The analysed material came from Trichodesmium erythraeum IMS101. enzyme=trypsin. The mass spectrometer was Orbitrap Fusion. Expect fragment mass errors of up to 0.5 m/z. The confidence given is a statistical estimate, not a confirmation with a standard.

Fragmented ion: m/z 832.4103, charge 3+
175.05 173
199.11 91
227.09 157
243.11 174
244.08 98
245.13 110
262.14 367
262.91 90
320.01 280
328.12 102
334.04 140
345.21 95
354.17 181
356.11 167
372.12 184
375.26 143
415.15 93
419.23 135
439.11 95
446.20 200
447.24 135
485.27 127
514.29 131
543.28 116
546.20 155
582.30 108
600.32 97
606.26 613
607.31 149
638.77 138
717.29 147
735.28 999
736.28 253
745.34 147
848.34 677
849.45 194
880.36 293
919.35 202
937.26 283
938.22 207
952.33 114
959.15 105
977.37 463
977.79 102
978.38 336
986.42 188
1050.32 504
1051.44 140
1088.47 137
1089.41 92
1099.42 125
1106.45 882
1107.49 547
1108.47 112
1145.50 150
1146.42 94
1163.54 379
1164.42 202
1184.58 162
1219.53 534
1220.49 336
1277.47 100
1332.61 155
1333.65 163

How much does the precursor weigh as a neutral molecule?
2494.209 Da = 3 × (m/z − 1.00728).

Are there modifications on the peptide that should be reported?
Yes, it has oxidation on M5 and carbamidomethylation on C19.

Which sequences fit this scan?
DGFVM[+15.9949]GEGAGILILEELEC[+57.0215]ALSR
Conf.: 99%

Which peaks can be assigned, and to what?
y6 at 735.28 | y9 at 1106.45 | y7 at 848.34 | y5 at 606.26 | y9+i at 1107.49 | y10 at 1219.53 | b11 at 1050.32 | y8 at 977.37 | b12 at 1163.54 | y2 at 262.14 | y10+i at 1220.49 | b9 at 880.36 | b10 at 937.26 | b3 at 320.01 | y6+i at 736.28 | b10+i at 938.22 | b10-18 at 919.35 | b12+i at 1164.42 | y4 at 446.20 | y7+i at 849.45 | y1 at 175.05 | y11 at 1332.61 | b12-18 at 1145.50 | y5+i at 607.31 | y6-18 at 717.29 | y3 at 375.26 | b11+i at 1051.44 | b13^2 at 638.77 | y20^2 or y9-18 at 1088.47 | b4 at 419.23 | b12^2 at 582.30 | b12-18+i at 1146.42